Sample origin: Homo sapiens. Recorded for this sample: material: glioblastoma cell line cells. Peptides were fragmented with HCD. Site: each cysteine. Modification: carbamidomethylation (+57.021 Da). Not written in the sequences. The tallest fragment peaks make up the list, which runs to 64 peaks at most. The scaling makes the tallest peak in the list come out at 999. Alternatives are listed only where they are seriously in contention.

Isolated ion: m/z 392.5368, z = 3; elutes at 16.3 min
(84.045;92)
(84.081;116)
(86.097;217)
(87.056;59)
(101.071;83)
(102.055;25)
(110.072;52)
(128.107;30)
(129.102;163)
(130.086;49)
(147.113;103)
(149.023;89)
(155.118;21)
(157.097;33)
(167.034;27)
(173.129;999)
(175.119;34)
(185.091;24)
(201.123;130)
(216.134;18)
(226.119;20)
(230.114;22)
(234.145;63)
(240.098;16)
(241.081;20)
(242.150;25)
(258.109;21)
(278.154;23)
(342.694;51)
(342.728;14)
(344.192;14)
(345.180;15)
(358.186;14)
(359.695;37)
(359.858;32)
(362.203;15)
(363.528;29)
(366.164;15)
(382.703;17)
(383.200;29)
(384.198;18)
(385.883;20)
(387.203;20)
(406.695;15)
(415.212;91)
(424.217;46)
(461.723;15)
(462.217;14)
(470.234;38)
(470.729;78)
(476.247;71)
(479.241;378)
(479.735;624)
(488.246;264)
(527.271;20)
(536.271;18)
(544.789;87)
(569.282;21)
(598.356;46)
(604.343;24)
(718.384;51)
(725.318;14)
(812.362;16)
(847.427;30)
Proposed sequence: SLQENKNQSK (prob. 90%)
PTMs: none; Calculated mass: 1174.5942 Da; Mass error: -4.8 ppm; Taxon: Homo sapiens; Residues whose order the peaks leave open: none
Peak labels: y1 +K at 147.11; y2 +S at 234.15; y3 +Q at 362.20; y4 +N at 476.25; y5 +K at 604.34; y6 +N at 718.38; y6++ at 359.70; y7 +E at 847.43; y7++ at 424.22; y8++ +Q at 488.25; y9++ +L at 544.79; y9+++ at 363.53; b2 +SL at 201.12; y1-H2O at 129.10; y1-NH3 at 130.09; y2-H2O at 216.13; y3-H2O at 344.19; y3-NH3 at 345.18; y4-NH3++ at 230.11; y7-H2O++ at 415.21; y8-H2O++ at 479.24; y8-NH3++ at 479.74; y9-NH3++ at 536.27; a2 at 173.13; internal QE-H2O at 240.10; internal LQ at 242.15; internal QE at 258.11; imm(E-H2O) at 84.05; imm(K-NH3) at 84.08; imm(L/I) at 86.10; imm(N) at 87.06; imm(Q) at 101.07; imm(E) at 102.06